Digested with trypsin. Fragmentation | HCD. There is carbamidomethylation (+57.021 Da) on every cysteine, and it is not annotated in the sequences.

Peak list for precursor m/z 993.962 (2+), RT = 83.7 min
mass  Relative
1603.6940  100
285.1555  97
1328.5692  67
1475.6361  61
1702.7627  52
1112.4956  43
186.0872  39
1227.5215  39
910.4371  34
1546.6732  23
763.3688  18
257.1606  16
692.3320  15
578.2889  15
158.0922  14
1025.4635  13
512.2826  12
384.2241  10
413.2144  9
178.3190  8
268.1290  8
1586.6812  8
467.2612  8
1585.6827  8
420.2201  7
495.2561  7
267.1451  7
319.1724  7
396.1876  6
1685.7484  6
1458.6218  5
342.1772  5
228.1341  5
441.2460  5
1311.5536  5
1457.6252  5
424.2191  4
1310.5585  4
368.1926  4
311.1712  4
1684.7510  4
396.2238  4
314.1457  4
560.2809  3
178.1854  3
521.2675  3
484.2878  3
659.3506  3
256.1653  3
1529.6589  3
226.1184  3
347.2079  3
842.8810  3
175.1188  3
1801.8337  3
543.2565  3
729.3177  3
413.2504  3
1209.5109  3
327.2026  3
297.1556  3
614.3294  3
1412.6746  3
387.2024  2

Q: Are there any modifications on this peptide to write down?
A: The answer is no.

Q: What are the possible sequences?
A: NAVVGAFTDSDFANGTTGSR
Chance of being right: 0.99

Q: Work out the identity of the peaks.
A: 158.0922 -> a2, 175.1188 -> y1, 186.0872 -> b2, 228.1341 -> internal VGA, 256.1653 -> internal VVG, 257.1606 -> a3, 267.1451 -> b3-H2O, 268.1290 -> b3-NH3, 285.1555 -> b3, 319.1724 -> y3, 327.2026 -> internal AVVG, 384.2241 -> b4, 413.2504 -> a5, 420.2201 -> y4, 424.2191 -> b5-NH3, 441.2460 -> b5, 484.2878 -> a6, 495.2561 -> b6-NH3, 512.2826 -> b6, 521.2675 -> y5, 560.2809 -> y6-H2O, 578.2889 -> y6, 659.3506 -> b7, 692.3320 -> y7, 729.3177 -> y14-H2O^2, 763.3688 -> y8, 842.8810 -> y17-H2O^2, 910.4371 -> y9, 1025.4635 -> y10, 1112.4956 -> y11, 1209.5109 -> y12-H2O, 1227.5215 -> y12, 1310.5585 -> y13-H2O, 1311.5536 -> y13-NH3, 1328.5692 -> y13, 1457.6252 -> y14-H2O, 1458.6218 -> y14-NH3, 1475.6361 -> y14, 1529.6589 -> y15-NH3, 1546.6732 -> y15, 1585.6827 -> y16-H2O, 1586.6812 -> y16-NH3, 1603.6940 -> y16, 1684.7510 -> y17-H2O, 1685.7484 -> y17-NH3, 1702.7627 -> y17, 1801.8337 -> y18

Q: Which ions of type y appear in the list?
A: y1, y3, y4, y5, y6, y7, y8, y9, y10, y11, y12, y13, y14, y15, y16, y17 and y18.